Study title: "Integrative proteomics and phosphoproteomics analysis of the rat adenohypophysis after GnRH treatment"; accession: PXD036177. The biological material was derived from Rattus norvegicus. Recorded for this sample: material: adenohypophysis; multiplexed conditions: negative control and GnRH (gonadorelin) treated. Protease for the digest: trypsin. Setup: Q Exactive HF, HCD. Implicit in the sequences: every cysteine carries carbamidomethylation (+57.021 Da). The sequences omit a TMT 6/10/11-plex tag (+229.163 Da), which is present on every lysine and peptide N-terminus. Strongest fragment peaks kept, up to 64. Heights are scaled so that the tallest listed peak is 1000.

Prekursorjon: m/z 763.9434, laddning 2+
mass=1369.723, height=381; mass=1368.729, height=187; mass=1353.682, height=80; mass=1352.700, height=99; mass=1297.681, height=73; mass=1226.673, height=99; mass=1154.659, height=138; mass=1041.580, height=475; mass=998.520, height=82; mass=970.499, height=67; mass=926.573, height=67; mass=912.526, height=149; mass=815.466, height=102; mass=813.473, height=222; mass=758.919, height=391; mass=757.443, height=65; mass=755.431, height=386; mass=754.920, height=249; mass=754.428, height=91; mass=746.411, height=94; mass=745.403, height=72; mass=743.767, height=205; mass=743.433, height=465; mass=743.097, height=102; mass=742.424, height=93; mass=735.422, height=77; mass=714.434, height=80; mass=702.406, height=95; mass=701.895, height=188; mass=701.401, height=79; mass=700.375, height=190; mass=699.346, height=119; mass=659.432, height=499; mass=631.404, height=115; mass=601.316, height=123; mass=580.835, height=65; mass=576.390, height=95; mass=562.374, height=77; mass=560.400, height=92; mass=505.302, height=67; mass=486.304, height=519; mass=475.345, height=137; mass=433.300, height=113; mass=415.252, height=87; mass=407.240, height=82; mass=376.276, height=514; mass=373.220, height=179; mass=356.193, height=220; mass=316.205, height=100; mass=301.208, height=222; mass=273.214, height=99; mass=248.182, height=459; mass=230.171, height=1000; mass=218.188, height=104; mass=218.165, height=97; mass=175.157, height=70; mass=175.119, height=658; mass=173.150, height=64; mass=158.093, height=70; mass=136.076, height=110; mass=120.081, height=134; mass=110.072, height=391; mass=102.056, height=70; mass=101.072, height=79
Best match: ANGEVIVEIPTR, probability 0.99
Modified residues: only the fixed ones; Elemental formula: C64[13C]4H116N17[15N]O21; Calculated monoisotopic mass: 1525.8667 Da; Explained intensity: 42%; Bond coverage: 9 of 11; Protein: Neuroendocrine convertase 1 (Pcsk1, P28840); Order taken from the database: G3-E4, P10-T11
Peaks accounted for:
- 230.171: cleaved tag
- 175.119: y1
- 486.304: y4
- 1041.580: b8
- 755.431: prec-17^2+
- 813.473: b6
- 301.208: b1
- 356.193: y3-17
- 700.375: b5
- 373.220: y3
- 912.526: b7
- 1154.659: b9
- 601.316: b4
- 1226.673: y11
- 273.214: a1
- 415.252: b2
- 158.093: y1-17
- 102.056: immonium E
- 926.573: y8